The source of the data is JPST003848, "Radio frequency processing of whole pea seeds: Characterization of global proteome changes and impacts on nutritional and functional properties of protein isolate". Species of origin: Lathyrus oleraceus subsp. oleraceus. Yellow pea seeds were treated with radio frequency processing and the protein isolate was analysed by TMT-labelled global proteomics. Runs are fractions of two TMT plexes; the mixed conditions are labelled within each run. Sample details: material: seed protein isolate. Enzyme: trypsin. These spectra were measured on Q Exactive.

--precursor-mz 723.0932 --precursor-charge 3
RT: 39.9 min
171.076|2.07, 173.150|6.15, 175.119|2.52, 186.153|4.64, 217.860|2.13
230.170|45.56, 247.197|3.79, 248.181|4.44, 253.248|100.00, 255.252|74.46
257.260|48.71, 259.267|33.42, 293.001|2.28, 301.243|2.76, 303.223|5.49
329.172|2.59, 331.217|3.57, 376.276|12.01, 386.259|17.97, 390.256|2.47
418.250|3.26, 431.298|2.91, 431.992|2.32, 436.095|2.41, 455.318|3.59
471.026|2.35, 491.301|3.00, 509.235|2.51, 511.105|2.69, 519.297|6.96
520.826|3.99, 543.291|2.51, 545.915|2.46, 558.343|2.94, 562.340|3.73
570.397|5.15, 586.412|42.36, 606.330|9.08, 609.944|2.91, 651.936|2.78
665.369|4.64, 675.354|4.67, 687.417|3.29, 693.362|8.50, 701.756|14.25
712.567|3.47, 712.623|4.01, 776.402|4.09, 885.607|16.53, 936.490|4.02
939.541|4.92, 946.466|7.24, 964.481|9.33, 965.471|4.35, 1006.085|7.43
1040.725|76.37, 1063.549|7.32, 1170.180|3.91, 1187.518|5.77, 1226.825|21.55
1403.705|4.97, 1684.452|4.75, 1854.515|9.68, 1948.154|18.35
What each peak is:
  376.276 y1 +K[TMT6plex]
  586.412 y3 +PL
  1040.725 y5 +PK[TMT6plex]
  570.397 y6^2+ +V
  1226.825 y7 +S
  331.217 b1 +[TMT6plex]-T
  418.250 b2 +S
  519.297 b3 +T
  606.330 b4 +S
  693.362 b5 +S
  675.354 b5-H2O
  776.402 b6-CH4SO
  964.481 b8-CH4SO
  1063.549 b9-CH4SO
  303.223 a1
  390.256 a2
  491.301 a3
  665.369 a5
  701.756 parent-CH4SO^3+
  230.170 intact tag
Call: [TMT6plex]-TSTSSM[Oxidation]TSVPK[TMT6plex]PLK[TMT6plex]
Assignment confidence: very strong
Mods: a TMT 6/10/11-plex tag on the N-terminus, oxidation on M6, a TMT 6/10/11-plex tag on K11 and a TMT 6/10/11-plex tag on K14
Chemical formula: C86[13C]12H170N19[15N]3O29S
Mass error: +1.8 ppm
Share of listed intensity explained: 39%
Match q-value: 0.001
Source protein: 26S proteasome non-ATPase regulatory subunit 2 homolog (KIW84_073756, A0A9D4VQC8)
Organism: Pisum sativum
Order not fixed by the main ion series: M6-T7, P10-K11, P12-L13